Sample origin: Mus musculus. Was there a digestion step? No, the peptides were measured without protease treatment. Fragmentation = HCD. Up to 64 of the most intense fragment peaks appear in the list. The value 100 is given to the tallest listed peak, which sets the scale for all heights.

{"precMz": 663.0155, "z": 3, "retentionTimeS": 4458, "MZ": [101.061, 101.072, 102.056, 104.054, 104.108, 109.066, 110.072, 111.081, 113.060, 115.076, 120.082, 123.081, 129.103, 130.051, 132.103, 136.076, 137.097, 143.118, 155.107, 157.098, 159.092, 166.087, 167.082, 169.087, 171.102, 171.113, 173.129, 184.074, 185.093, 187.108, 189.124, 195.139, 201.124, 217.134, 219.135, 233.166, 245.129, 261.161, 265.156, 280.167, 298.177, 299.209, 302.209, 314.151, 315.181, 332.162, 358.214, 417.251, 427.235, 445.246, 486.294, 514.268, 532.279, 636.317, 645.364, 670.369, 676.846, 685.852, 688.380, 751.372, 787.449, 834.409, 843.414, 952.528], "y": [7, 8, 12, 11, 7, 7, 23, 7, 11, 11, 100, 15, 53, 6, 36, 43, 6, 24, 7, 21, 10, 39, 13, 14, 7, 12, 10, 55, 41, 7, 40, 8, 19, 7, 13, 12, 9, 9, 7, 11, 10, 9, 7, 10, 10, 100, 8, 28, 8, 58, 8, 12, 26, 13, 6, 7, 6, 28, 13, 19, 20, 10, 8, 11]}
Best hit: EDRKQSTEPSIVMPSIGL, 0.90
Formula: C84H143N23O30S
Calculated mass: 1986.0092 Da
Precursor mass error: +7.8 ppm
Backbone bonds with an ion: 6 of 17
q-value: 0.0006
From protein: Microtubule-associated protein 2 (Map2, P20357)
Protein positions: 233-250
Protein's organism: Mus musculus
Observed mass: 1986.025 Da
Order not fixed by the main ion series: E1-I11, P14-S15
Fragment ions: y1 132.10 | y2 189.12 | y3 302.21 | y5 486.29 | b11 2+ 636.32 | b12 2+ 685.85 | b13 2+ 751.37 | b15 2+ 843.41 | y2-H2O 171.11 | b12-H2O 2+ 676.85 | b15-H2O 2+ 834.41 | a1 102.06 | Q immonium 101.07 | M immonium 104.05